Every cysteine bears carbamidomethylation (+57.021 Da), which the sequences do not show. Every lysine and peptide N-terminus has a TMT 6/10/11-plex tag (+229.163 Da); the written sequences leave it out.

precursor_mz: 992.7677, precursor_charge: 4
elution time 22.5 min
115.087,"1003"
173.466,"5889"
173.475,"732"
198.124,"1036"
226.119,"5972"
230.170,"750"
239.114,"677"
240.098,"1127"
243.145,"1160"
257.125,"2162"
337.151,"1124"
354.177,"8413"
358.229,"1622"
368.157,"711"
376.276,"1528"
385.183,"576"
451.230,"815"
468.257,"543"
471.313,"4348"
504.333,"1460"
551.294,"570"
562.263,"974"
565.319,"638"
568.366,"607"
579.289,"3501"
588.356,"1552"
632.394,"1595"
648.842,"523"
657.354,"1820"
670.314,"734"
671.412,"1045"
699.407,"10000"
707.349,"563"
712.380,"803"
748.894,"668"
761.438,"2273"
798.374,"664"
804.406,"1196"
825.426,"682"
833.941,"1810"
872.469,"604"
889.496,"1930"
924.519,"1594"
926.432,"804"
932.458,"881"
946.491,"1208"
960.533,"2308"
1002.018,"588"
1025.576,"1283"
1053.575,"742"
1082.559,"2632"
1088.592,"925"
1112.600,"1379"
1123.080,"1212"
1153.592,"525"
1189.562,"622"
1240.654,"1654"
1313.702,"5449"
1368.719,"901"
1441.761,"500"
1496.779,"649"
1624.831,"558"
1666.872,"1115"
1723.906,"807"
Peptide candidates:
#1 QLPMPQTSQQQQVPQQPQPQQPQQAQEQQK, confident, 99%
Theoretical neutral mass: 3967.0376 Da; Mass error: +1.0 ppm; Share of listed intensity explained: 76%; Backbone bonds with an ion: 23 of 29; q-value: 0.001; Protein: ATP-dependent RNA helicase DHH1 (CTHT_0018310, G0S2S5); Location: 438-467; Measured neutral mass: 3967.042 Da
Ions assigned:
115.087,"1003" [n/a]
173.466,"5889" [n/a]
173.475,"732" [n/a]
198.124,"1036" [int(PQ-CO)]
226.119,"5972" [int(PQ)]
230.170,"750" [cleaved tag]
239.114,"677" [n/a]
240.098,"1127" [n/a]
243.145,"1160" [n/a]
257.125,"2162" [int(QQ)]
337.151,"1124" [n/a]
354.177,"8413" [int(PQQ)]
358.229,"1622" [b1]
368.157,"711" [n/a]
376.276,"1528" [y1]
385.183,"576" [int(QQQ)]
451.230,"815" [int(PQQP)]
468.257,"543" [n/a]
471.313,"4348" [b2]
504.333,"1460" [y2]
551.294,"570" [n/a]
562.263,"974" [n/a]
565.319,"638" [n/a]
568.366,"607" [b3]
579.289,"3501" [int(PQQPQ)]
588.356,"1552" [n/a]
632.394,"1595" [y3]
648.842,"523" [y9-NH3++]
657.354,"1820" [y9++]
670.314,"734" [int(PQTSQQ)]
671.412,"1045" [a4]
699.407,"10000" [b4]
707.349,"563" [int(PQQPQQ)]
712.380,"803" [y10-H2O++]
748.894,"668" [n/a]
761.438,"2273" [y4]
798.374,"664" [n/a]
804.406,"1196" [n/a]
825.426,"682" [y12-NH3++]
833.941,"1810" [y12++]
872.469,"604" [y5-NH3]
889.496,"1930" [y5]
924.519,"1594" [b6]
926.432,"804" [n/a]
932.458,"881" [n/a]
946.491,"1208" [y14++]
960.533,"2308" [y6]
1002.018,"588" [y15-NH3++]
1025.576,"1283" [b7]
1053.575,"742" [n/a]
1082.559,"2632" [n/a]
1088.592,"925" [y7]
1112.600,"1379" [b8]
1123.080,"1212" [y17++]
1153.592,"525" [n/a]
1189.562,"622" [n/a]
1240.654,"1654" [b9]
1313.702,"5449" [y9]
1368.719,"901" [b10]
1441.761,"500" [y10]
1496.779,"649" [b11]
1624.831,"558" [b12]
1666.872,"1115" [y12]
1723.906,"807" [b13]

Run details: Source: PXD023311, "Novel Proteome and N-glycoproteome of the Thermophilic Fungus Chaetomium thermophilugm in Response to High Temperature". The sample was taken from Thermochaetoides thermophila. Experimental condition: strain: CGMCC 3.17990; material: mycelium; medium: CCM medium; time: 3 days growth; temperature: 30, 50 and 55 °C mixed in one TMT set; fraction: 4. The enzyme used for digestion was trypsin. These are HCD spectra acquired on Q Exactive Plus.